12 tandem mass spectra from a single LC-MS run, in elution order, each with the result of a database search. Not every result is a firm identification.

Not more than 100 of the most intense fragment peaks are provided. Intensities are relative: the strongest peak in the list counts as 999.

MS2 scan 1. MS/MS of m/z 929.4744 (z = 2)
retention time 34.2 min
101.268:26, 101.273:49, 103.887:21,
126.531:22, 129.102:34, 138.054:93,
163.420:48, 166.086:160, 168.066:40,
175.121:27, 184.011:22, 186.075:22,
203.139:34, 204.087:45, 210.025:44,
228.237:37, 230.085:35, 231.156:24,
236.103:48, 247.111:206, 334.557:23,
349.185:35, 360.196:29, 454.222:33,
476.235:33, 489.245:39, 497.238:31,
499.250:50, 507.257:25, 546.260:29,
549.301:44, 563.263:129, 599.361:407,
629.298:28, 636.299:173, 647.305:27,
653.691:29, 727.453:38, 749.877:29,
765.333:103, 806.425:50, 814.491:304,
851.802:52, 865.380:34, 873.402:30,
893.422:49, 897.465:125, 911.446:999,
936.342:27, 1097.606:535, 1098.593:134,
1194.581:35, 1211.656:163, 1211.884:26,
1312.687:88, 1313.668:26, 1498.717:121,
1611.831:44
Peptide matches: no peptide assigned

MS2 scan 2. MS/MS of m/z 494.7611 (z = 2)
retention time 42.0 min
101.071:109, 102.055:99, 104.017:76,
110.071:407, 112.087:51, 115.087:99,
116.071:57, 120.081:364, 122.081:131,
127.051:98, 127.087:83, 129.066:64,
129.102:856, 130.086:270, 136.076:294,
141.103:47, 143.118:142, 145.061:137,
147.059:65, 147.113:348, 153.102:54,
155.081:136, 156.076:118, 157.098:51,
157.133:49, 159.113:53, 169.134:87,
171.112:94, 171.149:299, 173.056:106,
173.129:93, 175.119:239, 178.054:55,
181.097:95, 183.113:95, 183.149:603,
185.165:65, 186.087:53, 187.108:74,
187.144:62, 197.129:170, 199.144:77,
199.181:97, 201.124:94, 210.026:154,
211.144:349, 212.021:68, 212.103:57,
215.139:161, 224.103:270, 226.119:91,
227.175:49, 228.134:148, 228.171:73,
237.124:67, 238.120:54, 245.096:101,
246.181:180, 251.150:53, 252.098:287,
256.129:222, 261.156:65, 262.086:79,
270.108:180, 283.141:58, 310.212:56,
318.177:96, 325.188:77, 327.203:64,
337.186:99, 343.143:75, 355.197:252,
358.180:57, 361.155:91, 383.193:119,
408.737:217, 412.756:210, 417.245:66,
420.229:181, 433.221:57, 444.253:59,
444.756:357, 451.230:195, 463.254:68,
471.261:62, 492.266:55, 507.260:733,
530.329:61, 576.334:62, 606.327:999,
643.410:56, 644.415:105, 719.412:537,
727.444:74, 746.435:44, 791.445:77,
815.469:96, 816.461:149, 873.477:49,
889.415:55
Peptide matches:
1. N[+0.9840]GPLVSC[+71.0371]VK (good)
What each peak is:
129.102,y(1)-H2O
130.086,y(1)-NH3
145.061,a(2)
147.113,y(1)
173.056,b(2)
228.171,y(2)-H2O
246.181,y(2)
252.098,b(3)-H2O
270.108,b(3)
310.212,internal PLV
343.143,internal VSC[+71.0371]-H2O
355.197,a(4)
361.155,internal VSC[+71.0371]
383.193,b(4)
408.737,y(7)^2+
420.229,y(3)
507.260,y(4)
606.327,y(5)
719.412,y(6)
816.461,y(7)

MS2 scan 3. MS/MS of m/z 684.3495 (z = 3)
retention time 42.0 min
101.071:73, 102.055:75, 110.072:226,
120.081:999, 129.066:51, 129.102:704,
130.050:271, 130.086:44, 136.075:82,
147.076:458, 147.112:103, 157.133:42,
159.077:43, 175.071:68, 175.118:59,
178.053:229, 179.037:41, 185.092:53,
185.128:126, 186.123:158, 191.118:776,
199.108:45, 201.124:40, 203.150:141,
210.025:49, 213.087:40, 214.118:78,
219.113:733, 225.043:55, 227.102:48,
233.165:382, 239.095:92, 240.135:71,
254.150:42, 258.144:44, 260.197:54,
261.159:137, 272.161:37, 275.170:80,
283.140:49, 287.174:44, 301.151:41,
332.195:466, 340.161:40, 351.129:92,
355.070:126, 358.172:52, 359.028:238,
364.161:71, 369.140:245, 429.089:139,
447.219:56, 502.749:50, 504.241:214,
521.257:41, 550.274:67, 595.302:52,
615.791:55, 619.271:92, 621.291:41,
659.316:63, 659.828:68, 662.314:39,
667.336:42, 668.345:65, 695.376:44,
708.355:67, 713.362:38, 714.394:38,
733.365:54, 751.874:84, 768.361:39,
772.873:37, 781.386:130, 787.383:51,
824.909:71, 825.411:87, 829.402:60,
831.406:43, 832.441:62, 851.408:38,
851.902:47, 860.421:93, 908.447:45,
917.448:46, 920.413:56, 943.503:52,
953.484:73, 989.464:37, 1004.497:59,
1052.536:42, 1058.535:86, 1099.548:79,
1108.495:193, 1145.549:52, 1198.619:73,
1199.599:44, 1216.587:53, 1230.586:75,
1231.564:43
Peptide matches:
1. AFLASPEHVNRP[Oxidation]INGNGKN (speculative)
What each peak is:
102.055,imm(E)
110.072,imm(H)
120.081,imm(F)
191.118,a(2)
219.113,b(2)
261.159,y(2)
301.151,y(3)-NH3
332.195,b(3)
364.161,internal PEH
550.274,y(10)^2+
659.828,b(12)-NH3^2+
668.345,b(12)^2+
733.365,internal PEHVNR
772.873,y(14)-NH3^2+
781.386,y(14)^2+
824.909,y(15)^2+
825.411,y(15)^2+ isotope
829.402,y(8)
851.408,y(16)-H2O^2+
851.902,y(16)-NH3^2+
860.421,y(16)^2+
908.447,y(17)-NH3^2+
1099.548,y(10)
1198.619,y(11)

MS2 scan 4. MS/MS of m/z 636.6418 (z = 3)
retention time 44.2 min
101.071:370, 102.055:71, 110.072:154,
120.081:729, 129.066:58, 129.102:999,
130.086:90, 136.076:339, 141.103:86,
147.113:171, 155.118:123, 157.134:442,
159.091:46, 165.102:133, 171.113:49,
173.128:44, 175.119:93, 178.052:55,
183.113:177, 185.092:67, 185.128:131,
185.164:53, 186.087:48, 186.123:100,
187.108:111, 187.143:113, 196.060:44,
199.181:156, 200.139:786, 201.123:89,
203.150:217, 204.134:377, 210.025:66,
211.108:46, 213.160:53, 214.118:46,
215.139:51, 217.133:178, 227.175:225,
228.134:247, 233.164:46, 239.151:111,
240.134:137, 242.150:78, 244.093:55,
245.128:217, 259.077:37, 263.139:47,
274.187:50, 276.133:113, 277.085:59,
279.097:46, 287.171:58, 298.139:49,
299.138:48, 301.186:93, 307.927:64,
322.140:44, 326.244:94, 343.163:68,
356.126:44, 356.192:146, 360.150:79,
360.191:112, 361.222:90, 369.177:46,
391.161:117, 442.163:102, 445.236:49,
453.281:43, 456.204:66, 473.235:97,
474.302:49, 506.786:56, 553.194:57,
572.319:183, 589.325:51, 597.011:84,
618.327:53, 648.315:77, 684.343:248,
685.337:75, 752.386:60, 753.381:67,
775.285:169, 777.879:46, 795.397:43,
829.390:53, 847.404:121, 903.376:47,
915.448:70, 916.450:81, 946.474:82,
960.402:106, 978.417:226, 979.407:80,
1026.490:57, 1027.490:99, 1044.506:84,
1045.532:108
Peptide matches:
1. ALFQDVQKPSQDEW[Dioxidation]GK (speculative)
What each peak is:
101.071,imm(Q)
102.055,imm(E)
120.081,imm(F)
129.102,y(1)-H2O
130.086,y(1)-NH3
147.113,y(1)
157.134,a(2)
159.091,imm(W)
185.128,b(2)
186.123,y(2)-H2O
187.108,y(2)-NH3
204.134,y(2)
960.402,y(8)-H2O
978.417,y(8)

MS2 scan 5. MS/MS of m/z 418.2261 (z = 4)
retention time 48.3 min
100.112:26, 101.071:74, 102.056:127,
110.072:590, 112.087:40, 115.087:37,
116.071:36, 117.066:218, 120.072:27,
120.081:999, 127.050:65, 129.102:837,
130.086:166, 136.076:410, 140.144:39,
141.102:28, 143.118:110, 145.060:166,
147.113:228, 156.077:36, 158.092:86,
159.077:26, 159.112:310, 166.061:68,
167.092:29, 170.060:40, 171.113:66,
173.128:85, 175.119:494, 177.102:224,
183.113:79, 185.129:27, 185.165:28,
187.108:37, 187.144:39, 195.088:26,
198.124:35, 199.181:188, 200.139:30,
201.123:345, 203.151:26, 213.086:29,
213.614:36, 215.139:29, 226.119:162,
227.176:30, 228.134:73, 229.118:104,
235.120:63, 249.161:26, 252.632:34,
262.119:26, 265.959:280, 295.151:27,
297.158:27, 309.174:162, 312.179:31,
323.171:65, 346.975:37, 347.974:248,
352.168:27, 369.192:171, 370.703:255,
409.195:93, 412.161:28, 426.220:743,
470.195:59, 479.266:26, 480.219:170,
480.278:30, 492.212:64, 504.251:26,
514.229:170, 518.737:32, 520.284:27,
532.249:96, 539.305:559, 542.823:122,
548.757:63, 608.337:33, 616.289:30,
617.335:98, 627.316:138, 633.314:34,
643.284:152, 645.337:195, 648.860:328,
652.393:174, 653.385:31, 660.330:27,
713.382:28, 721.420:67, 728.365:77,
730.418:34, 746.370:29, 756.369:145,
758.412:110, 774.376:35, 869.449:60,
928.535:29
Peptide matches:
1. GSVEPDRYIILGGHR as its M+1 isotope (firm)
Molecular formula: C73H117N23O22 | Theoretical neutral mass: 1667.8744 Da
What each peak is:
102.056,imm(E)
110.072,imm(H)
112.087,imm(R-NH3)
117.066,a(2)
127.050,b(2)-H2O
136.076,imm(Y)
145.060,b(2)
158.092,y(1)-NH3
175.119,y(1)
213.614,y(4)^2+
226.119,b(3)-H2O
228.134,internal LGG
295.151,y(2)-NH3
312.179,y(2)
409.195,y(4)-NH3
426.220,y(4)
532.249,internal PDRY
539.305,y(5)
542.823,y(9)^2+
645.337,internal PDRYI
648.860,y(11)^2+
652.393,y(6)
713.382,y(12)^2+
928.535,y(8)

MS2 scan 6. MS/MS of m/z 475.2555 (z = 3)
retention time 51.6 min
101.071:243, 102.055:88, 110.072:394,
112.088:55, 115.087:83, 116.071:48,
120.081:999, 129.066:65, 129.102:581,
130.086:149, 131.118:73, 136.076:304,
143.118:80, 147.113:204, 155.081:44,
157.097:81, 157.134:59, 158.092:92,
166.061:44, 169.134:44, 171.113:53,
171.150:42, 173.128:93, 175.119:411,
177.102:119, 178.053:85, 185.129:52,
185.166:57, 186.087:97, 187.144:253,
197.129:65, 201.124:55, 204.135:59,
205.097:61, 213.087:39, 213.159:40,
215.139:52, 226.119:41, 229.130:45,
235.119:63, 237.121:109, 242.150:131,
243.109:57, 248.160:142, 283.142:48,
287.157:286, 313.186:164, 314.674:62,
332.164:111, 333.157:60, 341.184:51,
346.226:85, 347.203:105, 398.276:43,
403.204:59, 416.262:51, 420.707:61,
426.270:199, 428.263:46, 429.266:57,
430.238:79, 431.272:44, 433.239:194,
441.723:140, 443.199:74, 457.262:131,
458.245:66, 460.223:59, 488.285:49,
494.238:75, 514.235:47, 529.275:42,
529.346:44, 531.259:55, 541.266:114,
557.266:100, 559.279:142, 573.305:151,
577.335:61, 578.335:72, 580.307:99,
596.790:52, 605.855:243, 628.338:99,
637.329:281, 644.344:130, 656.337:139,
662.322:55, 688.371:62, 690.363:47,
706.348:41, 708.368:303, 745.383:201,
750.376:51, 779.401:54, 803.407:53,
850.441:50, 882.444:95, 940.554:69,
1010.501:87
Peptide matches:
1. IQALM[Oxidation]AAAGFGQTK as its M+1 isotope (firm)
Molecular formula: C62H103N17O19S | Theoretical neutral mass: 1421.7337 Da | Protein: Platelet-activating factor acetylhydrolase (PLA2G7, A0A0B8RVL5)
What each peak is:
101.071,imm(Q)
116.071,y(2)-NH3^2+
120.081,imm(F)
129.102,y(1)-H2O
130.086,y(1)-NH3
147.113,y(1)
242.150,b(2)
248.160,y(2)
313.186,b(3)
332.164,internal ALM[Oxidation]
333.157,internal FGQ
398.276,a(4)
426.270,b(4)
433.239,y(4)
460.223,internal QALM[Oxidation]
573.305,b(5)
580.307,y(5)
637.329,y(6)
644.344,b(6)
708.368,y(7)
779.401,y(8)
850.441,y(9)

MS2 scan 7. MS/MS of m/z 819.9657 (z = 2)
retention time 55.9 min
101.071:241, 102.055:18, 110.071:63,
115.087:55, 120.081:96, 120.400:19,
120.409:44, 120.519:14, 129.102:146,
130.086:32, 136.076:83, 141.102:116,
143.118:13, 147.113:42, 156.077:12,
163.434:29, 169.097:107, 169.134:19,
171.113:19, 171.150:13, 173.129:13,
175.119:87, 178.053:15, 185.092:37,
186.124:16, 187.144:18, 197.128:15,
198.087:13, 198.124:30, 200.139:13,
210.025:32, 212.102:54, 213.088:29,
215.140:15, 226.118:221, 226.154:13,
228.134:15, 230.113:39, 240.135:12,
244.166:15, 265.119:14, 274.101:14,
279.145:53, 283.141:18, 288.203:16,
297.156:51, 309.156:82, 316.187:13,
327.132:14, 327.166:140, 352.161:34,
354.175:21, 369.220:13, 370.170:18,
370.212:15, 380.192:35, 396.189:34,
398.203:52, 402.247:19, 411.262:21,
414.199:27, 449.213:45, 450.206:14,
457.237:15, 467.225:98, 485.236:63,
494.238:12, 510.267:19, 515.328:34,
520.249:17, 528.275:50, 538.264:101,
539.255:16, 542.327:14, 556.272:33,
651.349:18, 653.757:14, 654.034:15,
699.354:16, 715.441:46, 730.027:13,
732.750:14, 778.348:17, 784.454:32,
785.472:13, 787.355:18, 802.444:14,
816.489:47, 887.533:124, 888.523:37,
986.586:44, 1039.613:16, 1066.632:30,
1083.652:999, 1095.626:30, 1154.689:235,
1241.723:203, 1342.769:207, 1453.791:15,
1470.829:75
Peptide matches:
1. APQTSAPVATTVINIR (firm)
Molecular formula: C71H123N21O23 | Theoretical neutral mass: 1637.9101 Da | Protein: Interferon induced transmembrane protein 3 (IFITM3, A0A0B8RSR9)
What each peak is:
101.071,imm(Q)
141.102,a(2)
143.118,internal VA-CO
169.097,b(2)
169.134,internal PV-CO
171.113,internal VA
175.119,y(1)
197.128,internal PV
198.124,internal PQ-CO
200.139,internal IN-CO
212.102,internal QT-H2O
226.118,internal PQ
228.134,internal IN
230.113,internal QT
279.145,b(3)-H2O
288.203,y(2)
297.156,b(3)
309.156,internal PQT-H2O
327.166,internal PQT
370.212,a(4)
380.192,b(4)-H2O
398.203,b(4)
402.247,y(3)
414.199,internal PQTS
467.225,b(5)-H2O
485.236,b(5)
515.328,y(4)
528.275,a(6)
538.264,b(6)-H2O
542.327,y(10)^2+
556.272,b(6)
715.441,y(6)
816.489,y(7)
887.533,y(8)
1066.632,y(10)-NH3
1083.652,y(10)
1154.689,y(11)
1241.723,y(12)
1342.769,y(13)
1453.791,y(14)-NH3
1470.829,y(14)

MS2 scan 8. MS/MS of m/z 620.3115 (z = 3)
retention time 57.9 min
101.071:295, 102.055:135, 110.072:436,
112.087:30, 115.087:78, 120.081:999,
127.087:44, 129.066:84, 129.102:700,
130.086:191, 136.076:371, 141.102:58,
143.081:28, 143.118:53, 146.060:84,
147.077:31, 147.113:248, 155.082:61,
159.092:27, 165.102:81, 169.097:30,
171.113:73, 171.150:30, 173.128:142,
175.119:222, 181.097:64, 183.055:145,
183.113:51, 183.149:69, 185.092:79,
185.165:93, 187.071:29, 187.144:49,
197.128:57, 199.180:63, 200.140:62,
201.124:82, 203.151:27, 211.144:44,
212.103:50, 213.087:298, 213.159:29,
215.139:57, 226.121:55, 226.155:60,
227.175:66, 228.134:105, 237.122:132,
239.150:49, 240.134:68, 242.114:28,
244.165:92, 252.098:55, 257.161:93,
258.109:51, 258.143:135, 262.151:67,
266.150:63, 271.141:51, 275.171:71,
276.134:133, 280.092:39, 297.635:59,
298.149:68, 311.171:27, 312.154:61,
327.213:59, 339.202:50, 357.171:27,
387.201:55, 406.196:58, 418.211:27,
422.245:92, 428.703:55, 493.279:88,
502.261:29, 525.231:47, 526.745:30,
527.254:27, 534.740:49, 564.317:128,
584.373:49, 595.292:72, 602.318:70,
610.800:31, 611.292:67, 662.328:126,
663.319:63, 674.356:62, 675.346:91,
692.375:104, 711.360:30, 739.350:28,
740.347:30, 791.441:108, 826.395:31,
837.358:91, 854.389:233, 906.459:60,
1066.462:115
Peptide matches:
1. RLGH[Oxidation]DFNPDVQAAFQK (fair)
What each peak is:
101.071,imm(Q)
110.072,imm(H)
112.087,imm(R-NH3)
120.081,imm(F)
127.087,b(2)-NH3^2+
129.102,y(1)-H2O
130.086,y(1)-NH3
147.113,y(1)
257.161,y(2)-H2O
258.143,y(2)-NH3
271.141,internal QAA
275.171,y(2)
298.149,b(5)^2+
312.154,internal PDV
327.213,b(3)
418.211,internal QAAF
422.245,y(3)
428.703,b(7)^2+
493.279,y(4)
502.261,y(9)^2+
534.740,b(9)^2+
564.317,y(5)
595.292,b(5)
675.346,y(6)-NH3
692.375,y(6)
791.441,y(7)
906.459,y(8)

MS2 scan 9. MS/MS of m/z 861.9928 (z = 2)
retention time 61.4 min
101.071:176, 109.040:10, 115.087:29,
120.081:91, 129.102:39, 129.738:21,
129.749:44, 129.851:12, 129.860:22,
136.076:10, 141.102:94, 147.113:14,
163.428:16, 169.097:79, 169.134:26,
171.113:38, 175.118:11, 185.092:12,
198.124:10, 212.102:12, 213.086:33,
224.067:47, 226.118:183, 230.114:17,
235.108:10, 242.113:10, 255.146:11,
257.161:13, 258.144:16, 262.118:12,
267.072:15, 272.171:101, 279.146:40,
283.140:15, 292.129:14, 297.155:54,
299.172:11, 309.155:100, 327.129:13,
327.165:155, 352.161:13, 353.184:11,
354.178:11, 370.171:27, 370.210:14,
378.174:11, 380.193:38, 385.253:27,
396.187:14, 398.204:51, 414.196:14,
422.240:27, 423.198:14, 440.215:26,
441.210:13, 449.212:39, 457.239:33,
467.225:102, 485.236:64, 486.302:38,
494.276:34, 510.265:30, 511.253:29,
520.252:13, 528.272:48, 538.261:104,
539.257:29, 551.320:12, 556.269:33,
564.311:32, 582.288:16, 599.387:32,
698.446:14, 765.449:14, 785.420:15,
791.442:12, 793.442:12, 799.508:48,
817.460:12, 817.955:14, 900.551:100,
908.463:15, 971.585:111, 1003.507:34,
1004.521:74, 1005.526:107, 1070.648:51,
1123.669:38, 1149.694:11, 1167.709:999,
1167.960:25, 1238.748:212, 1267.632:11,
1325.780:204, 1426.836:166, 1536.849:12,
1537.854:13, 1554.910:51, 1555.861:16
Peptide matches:
1. APQTSAPVATTVITIPR (firm)
Molecular formula: C76H131N21O24 | Theoretical neutral mass: 1721.9676 Da
What each peak is:
101.071,imm(Q)
141.102,a(2)
169.097,b(2)
171.113,internal VA
175.118,y(1)
198.124,internal PQ-CO
212.102,internal QT-H2O
226.118,internal PQ
230.114,internal QT
255.146,y(2)-NH3
272.171,y(2)
279.146,b(3)-H2O
297.155,b(3)
309.155,internal PQT-H2O
327.165,internal PQT
370.210,a(4)
380.193,b(4)-H2O
385.253,y(3)
398.204,b(4)
414.196,internal PQTS
457.239,a(5)
467.225,b(5)-H2O
485.236,b(5)
486.302,y(4)
538.261,b(6)-H2O
556.269,b(6)
582.288,internal PQTSAP
599.387,y(5)
698.446,y(6)
799.508,y(7)
817.460,y(16)-H2O^2+
817.955,y(16)-NH3^2+
900.551,y(8)
971.585,y(9)
1070.648,y(10)
1149.694,y(11)-H2O
1167.709,y(11)
1238.748,y(12)
1325.780,y(13)
1426.836,y(14)
1536.849,y(15)-H2O
1537.854,y(15)-NH3

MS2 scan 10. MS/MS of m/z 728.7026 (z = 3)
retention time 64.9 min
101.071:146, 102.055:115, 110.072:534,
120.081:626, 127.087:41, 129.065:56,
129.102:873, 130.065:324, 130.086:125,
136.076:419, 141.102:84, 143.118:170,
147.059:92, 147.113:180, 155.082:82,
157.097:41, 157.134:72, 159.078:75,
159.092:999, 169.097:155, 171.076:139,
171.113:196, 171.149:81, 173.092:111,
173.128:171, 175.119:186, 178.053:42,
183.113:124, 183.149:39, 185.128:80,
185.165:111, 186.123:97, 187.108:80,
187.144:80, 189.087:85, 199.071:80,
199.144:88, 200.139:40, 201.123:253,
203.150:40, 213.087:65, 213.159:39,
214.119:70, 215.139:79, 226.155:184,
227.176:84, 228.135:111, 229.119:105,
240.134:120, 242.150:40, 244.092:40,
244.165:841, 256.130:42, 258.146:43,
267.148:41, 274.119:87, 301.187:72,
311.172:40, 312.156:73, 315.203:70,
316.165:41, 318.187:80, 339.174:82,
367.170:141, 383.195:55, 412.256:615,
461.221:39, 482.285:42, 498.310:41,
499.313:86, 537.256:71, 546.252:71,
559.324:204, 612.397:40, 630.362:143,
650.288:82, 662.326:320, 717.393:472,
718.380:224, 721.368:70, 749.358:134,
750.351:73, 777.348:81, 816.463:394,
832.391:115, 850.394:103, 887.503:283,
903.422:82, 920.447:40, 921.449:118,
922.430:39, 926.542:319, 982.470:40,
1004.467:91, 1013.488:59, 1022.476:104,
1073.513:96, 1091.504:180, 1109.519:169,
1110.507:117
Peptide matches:
1. GTAHPGEVTATSWAVSAFPAPK as its M+2 isotope (firm)
Molecular formula: C99H148N26O30 | Theoretical neutral mass: 2181.0855 Da
What each peak is:
102.055,imm(E)
110.072,imm(H)
120.081,imm(F)
127.087,internal PG-CO
129.102,y(1)-H2O
130.086,y(1)-NH3
141.102,internal PA-CO
143.118,internal AV-CO
147.113,y(1)
155.082,internal PG
159.078,b(2)
159.092,imm(W)
169.097,internal PA
171.076,internal TS-H2O
171.113,internal AV
173.092,internal TA
173.128,internal VT-CO
183.113,internal VT-H2O
187.108,internal VS
189.087,internal TS
201.123,internal VT
226.155,y(2)-H2O
229.119,internal EV
240.134,internal AVS-H2O
244.165,y(2)
258.146,internal AVS
274.119,internal SW
315.203,y(3)
316.165,internal AFP
367.170,b(4)
383.195,internal PGEV
412.256,y(4)
461.221,b(10)^2+
546.252,b(12)-H2O^2+
559.324,y(5)
630.362,y(6)
650.288,b(7)
717.393,y(7)
721.368,a(8)
749.358,b(8)
816.463,y(8)
832.391,b(9)-H2O
887.503,y(9)
903.422,b(10)-H2O
921.449,b(10)
1091.504,b(12)-H2O
1109.519,b(12)

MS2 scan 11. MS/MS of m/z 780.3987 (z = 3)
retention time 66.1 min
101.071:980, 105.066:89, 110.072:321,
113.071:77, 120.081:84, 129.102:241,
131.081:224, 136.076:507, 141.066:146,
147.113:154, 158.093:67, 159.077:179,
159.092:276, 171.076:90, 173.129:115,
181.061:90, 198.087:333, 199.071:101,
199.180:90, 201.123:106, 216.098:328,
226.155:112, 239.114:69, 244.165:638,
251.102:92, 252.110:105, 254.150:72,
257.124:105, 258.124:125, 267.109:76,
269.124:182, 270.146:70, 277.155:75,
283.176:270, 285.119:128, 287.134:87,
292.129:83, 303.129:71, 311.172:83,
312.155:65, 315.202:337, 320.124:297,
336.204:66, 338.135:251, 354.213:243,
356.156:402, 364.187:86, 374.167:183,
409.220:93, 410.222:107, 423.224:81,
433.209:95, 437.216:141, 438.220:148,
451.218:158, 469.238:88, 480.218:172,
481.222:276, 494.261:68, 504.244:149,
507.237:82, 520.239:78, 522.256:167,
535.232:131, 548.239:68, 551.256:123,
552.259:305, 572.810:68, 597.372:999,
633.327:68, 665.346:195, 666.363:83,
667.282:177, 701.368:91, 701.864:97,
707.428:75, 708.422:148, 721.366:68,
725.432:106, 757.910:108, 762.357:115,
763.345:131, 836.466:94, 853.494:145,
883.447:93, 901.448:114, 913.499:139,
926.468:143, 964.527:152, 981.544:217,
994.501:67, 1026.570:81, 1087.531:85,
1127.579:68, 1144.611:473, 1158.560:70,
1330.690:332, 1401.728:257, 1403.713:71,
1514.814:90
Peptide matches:
1. ASQSISSYLAWYQQQPGKAPK as its M+1 isotope (firm)
Molecular formula: C106H160N28O32 | Theoretical neutral mass: 2337.1753 Da
What each peak is:
101.071,imm(Q)
129.102,y(1)-H2O
131.081,a(2)
136.076,imm(Y)
141.066,b(2)-H2O
147.113,y(1)
159.077,b(2)
159.092,imm(W)
173.129,internal SI-CO
198.087,internal SQ-H2O
201.123,internal SI
216.098,internal SQ
226.155,y(2)-H2O
244.165,y(2)
251.102,internal SY
257.124,internal QQ
258.124,internal AW
269.124,b(3)-H2O
277.155,internal YL
283.176,internal PGK
285.119,internal SQS-H2O
287.134,b(3)
292.129,internal YQ
303.129,internal SQS
315.202,y(3)
320.124,internal SSY-H2O
338.135,internal SSY
354.213,internal PGKA
356.156,b(4)-H2O
364.187,internal SYL
374.167,b(4)
451.218,internal ISSY
469.238,b(5)-H2O
572.810,y(10)^2+
597.372,y(6)
701.368,y(12)^2+
701.864,y(12)^2+ isotope
725.432,y(7)
757.910,y(13)^2+
836.466,y(8)-NH3
853.494,y(8)
926.468,y(16)^2+
964.527,y(9)-NH3
981.544,y(9)
1087.531,b(20)-H2O^2+
1127.579,y(10)-NH3
1144.611,y(10)
1330.690,y(11)
1401.728,y(12)
1514.814,y(13)

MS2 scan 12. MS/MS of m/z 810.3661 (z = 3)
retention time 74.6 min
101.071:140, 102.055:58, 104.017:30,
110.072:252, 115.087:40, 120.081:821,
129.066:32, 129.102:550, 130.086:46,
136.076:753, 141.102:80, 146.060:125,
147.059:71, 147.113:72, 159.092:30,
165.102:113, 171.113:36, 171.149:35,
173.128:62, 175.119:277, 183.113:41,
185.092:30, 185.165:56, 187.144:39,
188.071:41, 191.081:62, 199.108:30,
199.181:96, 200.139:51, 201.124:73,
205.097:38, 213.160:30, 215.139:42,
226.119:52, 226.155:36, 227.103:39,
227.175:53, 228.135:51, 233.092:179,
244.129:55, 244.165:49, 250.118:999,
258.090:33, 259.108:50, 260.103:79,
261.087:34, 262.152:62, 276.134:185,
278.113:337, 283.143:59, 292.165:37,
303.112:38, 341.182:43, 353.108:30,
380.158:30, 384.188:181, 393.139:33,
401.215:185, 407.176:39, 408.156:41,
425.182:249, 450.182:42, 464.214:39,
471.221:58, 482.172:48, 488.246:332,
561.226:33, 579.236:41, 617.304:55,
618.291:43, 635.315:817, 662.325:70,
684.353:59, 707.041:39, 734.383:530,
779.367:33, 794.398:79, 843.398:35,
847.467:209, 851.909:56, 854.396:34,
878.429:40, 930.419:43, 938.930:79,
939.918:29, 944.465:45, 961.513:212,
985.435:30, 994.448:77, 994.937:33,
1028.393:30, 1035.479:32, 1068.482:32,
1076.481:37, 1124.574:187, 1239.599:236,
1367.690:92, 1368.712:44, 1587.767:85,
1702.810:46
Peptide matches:
1. NYFQC[+71.0371]N[+0.9840]GYKDYNLVFSPER (good)
What each peak is:
101.071,imm(Q)
102.055,imm(E)
120.081,imm(F)
136.076,imm(Y)
175.119,y(1)
185.092,internal SP
185.165,internal LV-CO
199.108,internal PE-CO
200.139,internal NL-CO
213.160,internal LV
227.103,internal PE
228.135,internal NL
244.129,internal KD
250.118,a(2)
260.103,b(2)-H2O
261.087,b(2)-NH3
276.134,internal FQ
278.113,b(2)
292.165,internal YK
303.112,internal QC[+71.0371]
384.188,y(3)-NH3
393.139,internal DYN
401.215,y(3)
408.156,b(3)-NH3
425.182,b(3)
450.182,internal FQC[+71.0371]
464.214,internal N[+0.9840]GYK
471.221,y(4)-NH3
488.246,y(4)
617.304,y(5)-H2O
618.291,y(5)-NH3
635.315,y(5)
684.353,y(11)^2+
734.383,y(6)
794.398,y(13)^2+
843.398,y(14)-NH3^2+
847.467,y(7)
851.909,y(14)^2+
930.419,y(15)-NH3^2+
938.930,y(15)^2+
961.513,y(8)
994.448,y(16)-NH3^2+
1124.574,y(9)
1239.599,y(10)
1367.690,y(11)
1587.767,y(13)
1702.810,y(14)

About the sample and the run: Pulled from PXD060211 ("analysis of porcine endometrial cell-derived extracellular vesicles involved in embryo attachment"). Origin (species): Sus scrofa domesticus. EVs isolated from serum-free conditioned medium of primary endometrial cells; proteins separated by 12.5% SDS-PAGE, in-gel trypsin digestion; nano-RP C18 LC (100 min gradient) on Q Exactive Plus, DDA; emPAI quantification. The sample: strain: primary endometrial cells; material: extracellular vesicles from cell culture medium; medium: DMEM without fetal bovine serum. Protease: trypsin.